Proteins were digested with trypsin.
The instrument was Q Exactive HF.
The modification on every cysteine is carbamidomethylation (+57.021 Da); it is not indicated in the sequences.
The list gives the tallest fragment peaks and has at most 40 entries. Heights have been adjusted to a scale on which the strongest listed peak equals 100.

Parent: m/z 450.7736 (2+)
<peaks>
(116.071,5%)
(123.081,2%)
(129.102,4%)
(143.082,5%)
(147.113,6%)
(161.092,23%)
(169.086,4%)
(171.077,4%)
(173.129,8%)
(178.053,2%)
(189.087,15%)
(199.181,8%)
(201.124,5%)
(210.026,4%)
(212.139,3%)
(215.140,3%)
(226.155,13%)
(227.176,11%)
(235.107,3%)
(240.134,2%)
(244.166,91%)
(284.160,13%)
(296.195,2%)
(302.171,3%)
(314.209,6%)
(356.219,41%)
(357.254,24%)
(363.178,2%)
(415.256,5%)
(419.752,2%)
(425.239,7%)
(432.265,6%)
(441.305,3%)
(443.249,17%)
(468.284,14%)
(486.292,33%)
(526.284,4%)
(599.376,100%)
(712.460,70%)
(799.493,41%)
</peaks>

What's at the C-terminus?
Lysine, i.e. K.

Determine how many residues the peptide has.
8 residues.

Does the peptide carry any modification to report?
No, none to report.

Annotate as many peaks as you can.
- y1 +K, 147.113
- y2 +P, 244.166
- y3 +L, 357.254
- y4 +E, 486.292
- y5 +L, 599.376
- y6 +L, 712.460
- y7 +S, 799.493
- b2 +TS, 189.087
- b3 +L, 302.171
- b4 +L, 415.256
- y1-H2O, 129.102
- y2-H2O, 226.155
- y4-H2O, 468.284
- b2-H2O, 171.077
- b3-H2O, 284.160
- b5-H2O, 526.284
- a2, 161.092
- SL-CO internal, 173.129
- LL-CO internal, 199.181
- SL internal, 201.124
- LL internal, 227.176
- SLL-H2O internal, 296.195
- SLL internal, 314.209
- LLE internal, 356.219
- SLLE internal, 443.249

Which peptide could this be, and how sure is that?
TSLLELPK - confident, 99%

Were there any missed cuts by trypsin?
Count: 0.

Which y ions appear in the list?
y1, y2, y3, y4, y5, y6 and y7.

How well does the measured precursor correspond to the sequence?
Theoretical m/z = 450.7737, thus error = -0.2 ppm.

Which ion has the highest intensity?
The signal at m/z 599.376 corresponds to y5, namely the last 5 residues (LELPK), charge 1+.